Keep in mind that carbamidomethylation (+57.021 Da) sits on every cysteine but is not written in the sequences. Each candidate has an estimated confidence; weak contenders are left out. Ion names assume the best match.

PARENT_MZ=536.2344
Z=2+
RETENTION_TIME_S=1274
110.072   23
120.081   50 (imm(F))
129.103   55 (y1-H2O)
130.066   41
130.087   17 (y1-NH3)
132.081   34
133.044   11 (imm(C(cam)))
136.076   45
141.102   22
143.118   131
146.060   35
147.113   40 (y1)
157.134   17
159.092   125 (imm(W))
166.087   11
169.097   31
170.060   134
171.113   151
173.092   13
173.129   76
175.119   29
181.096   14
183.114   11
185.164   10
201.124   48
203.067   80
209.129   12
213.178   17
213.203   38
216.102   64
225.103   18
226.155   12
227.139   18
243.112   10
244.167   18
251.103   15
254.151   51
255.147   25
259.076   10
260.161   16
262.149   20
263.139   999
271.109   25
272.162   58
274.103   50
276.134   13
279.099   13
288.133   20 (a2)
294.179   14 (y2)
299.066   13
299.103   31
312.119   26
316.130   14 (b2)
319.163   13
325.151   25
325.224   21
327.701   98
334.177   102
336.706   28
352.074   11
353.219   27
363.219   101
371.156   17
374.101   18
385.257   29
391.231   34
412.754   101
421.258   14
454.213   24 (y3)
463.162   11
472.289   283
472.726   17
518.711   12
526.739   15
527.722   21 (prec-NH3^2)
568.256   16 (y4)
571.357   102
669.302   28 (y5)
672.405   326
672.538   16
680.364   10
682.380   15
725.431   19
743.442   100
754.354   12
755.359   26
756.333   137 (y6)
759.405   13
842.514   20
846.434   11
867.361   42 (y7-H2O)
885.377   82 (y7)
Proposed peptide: WESTNCFK - good, 90%
PTMs: only the fixed ones | Chemical formula: C47H66N12O15S | Error: +4.8 ppm | Matched intensity: 14% | Protein: C-type mannose receptor 2 isoform X1 (LOC100537272, A0AC58IBQ2) | Protein positions: 428-435

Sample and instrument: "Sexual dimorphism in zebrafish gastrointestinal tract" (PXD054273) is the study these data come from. In terms of species, the sample is from Danio rerio. The sample: material: gastrointestinal tract. Protease used: trypsin. Spectra were acquired by HCD fragmentation; the instrument was Q Exactive HF.